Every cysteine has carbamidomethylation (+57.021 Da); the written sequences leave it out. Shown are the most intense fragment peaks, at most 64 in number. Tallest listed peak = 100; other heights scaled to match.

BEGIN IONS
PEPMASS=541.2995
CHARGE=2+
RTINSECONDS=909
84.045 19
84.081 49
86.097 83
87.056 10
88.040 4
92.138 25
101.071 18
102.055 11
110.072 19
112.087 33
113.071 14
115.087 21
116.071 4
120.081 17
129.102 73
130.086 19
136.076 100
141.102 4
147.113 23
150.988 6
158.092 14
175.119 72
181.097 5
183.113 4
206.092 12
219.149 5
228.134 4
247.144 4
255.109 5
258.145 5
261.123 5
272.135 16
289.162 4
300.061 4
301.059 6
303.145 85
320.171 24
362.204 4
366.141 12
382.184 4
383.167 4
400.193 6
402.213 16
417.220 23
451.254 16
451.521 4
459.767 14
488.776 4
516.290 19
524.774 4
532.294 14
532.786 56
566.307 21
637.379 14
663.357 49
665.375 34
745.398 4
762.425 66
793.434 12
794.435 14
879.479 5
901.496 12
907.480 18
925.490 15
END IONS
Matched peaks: 175.119 = y_1 | 289.162 = y_2 | 417.220 = y_3 | 516.290 = y_4 | 663.357 = y_5 | 762.425 = y_6 | 459.767 = y_7++ | 320.171 = b_2 | 566.307 = b_4 | 665.375 = b_5 | 793.434 = b_6 | 907.480 = b_7 | 158.092 = y_1-NH3 | 272.135 = y_2-NH3 | 400.193 = y_3-NH3 | 745.398 = y_6-NH3 | 901.496 = y_7-NH3 | 451.254 = y_7-NH3++ | 303.145 = b_2-NH3 | 402.213 = b_3-NH3 | 637.379 = a_5 | 879.479 = a_7 | 532.294 = prec-H2O++ | 532.786 = prec-NH3++ | 219.149 = int(VF-CO) | 228.134 = int(VQ) | 247.144 = int(VF) | 84.045 = Imm-Q-NH3 | 87.056 = Imm-N | 101.071 = Imm-Q | 112.087 = Imm-R-NH3 | 120.081 = Imm-F | 136.076 = Imm-Y
Leading candidate: YRVFVQNR [99%]
Mods: none; Theoretical neutral mass: 1080.5829 Da; Matched intensity: 64%; Cleavages seen: 7 of 7; Species: Roseburia intestinalis; Observed mass: 1080.584 Da; Order taken from the database: none

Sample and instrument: This one is from Roseburia intestinalis L1-82. Sample conditions: strain: L1-82; genome: PRJNA30005; medium: YCFA with 0.5% acetylated galactoglucomannan; time: mid-exponential phase. Cleaved with trypsin. The peptide ions were fragmented by HCD; the mass spectrometer was Q Exactive.